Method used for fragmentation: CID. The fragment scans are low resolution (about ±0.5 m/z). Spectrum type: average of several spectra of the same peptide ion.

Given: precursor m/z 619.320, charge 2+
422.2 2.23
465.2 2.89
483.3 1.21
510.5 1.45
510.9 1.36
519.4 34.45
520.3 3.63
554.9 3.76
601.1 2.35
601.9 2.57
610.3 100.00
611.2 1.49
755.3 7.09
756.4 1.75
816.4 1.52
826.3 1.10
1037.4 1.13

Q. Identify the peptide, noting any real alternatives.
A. EAPNAPHVFQK
Reliability: 0.99
Other candidates: none

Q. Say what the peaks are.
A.
- y3+, 422.2
- b5-H2O+, 465.2
- y9++, 519.4
- y10++, 554.9
- p-H2O++, 610.3
- y6+, 755.3
- y6+ M+1, 756.4
- b8+, 816.4